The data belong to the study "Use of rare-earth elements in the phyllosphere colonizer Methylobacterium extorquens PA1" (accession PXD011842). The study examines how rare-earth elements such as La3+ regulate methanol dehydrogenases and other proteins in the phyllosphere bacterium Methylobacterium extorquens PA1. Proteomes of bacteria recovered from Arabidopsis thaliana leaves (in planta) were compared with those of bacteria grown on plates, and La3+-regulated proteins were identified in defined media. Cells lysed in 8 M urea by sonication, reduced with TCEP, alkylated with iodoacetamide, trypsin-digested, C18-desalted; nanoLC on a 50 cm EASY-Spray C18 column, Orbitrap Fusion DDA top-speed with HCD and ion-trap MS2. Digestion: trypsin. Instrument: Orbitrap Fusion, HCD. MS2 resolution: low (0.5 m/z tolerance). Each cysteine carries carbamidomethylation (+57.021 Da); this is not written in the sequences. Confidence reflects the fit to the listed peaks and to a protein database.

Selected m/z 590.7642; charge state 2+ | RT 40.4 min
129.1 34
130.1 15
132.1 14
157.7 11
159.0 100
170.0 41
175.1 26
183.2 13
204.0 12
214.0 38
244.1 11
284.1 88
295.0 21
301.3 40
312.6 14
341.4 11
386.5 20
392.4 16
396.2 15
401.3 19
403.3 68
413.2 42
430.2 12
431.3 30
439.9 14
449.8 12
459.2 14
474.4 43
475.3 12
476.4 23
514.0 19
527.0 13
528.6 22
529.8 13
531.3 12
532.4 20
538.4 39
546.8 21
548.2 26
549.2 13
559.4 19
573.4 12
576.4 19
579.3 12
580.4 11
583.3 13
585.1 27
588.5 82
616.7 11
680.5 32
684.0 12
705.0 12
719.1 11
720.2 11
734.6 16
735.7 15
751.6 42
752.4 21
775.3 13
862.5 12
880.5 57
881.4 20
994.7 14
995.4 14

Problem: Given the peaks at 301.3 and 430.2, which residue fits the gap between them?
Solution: They sit 128.9 apart, and that matches glutamate (E) (residue mass 129.0).

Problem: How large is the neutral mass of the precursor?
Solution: The value is 1179.514 Da, the product of (m/z − 1.00728) and 2.

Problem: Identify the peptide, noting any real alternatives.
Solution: WNEYNAPMR
How sure: 99%
Competing matches: none found

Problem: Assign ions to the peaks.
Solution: {"175.1": "y1", "295.0": "y5^2", "301.3": "b2", "403.3": "y3", "413.2": "b3-NH3", "430.2": "b3", "474.4": "y4", "475.3": "y4 isotope", "576.4": "b4-NH3", "588.5": "y5", "751.6": "y6", "862.5": "y7-H2O", "880.5": "y7", "881.4": "y7 isotope", "994.7": "y8"}

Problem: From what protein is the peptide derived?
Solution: Enoyl-[acyl-carrier-protein] reductase [NADH] (Mchl_4661, B7KQ42), residues 215 to 223.

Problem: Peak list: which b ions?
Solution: b2 and b3.

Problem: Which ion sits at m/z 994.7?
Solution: That peak, m/z 994.7, is y8: the last 8 residues (NEYNAPMR), charge 1+.

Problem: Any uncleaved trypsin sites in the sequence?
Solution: No.